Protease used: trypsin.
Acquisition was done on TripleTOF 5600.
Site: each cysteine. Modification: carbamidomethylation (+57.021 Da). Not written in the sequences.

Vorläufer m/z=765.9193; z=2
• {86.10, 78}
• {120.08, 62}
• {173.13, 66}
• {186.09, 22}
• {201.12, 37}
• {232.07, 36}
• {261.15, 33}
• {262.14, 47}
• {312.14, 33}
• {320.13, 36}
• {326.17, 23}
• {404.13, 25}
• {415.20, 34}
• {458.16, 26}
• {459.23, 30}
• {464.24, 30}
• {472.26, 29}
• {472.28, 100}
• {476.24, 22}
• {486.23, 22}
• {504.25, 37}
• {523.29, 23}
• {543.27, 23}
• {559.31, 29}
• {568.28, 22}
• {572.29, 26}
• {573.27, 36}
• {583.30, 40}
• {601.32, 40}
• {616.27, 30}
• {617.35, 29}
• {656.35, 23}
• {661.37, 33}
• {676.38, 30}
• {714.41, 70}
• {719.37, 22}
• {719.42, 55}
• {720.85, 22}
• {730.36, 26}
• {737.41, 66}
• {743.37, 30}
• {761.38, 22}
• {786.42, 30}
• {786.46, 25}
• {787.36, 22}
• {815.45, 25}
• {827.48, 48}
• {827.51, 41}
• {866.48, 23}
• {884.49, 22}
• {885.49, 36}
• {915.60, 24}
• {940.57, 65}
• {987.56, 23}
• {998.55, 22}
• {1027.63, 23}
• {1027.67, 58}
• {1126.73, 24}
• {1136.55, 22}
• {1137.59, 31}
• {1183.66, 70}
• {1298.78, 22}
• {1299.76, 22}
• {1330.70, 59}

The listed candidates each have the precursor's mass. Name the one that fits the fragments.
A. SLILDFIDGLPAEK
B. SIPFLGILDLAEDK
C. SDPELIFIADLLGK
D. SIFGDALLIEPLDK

SIFGDALLIEPLDK, listed as D. b and y ions matched to peaks: 2 for A, 4 for B, 0 for C and 9 for D.

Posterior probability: 99%
Identified fragments: y4+ (472.28), imm(L/I) (86.10), y6+ (714.41), y11+ (1183.66), a2+ (173.13), y8+ (940.57), imm(F) (120.08), y12+ (1330.70), y7+ (827.48), y2+ (262.14), y5+ (601.32), y5-H2O+ (583.30), b2+ (201.12), internal FGD (320.13), b6-H2O+ (573.27)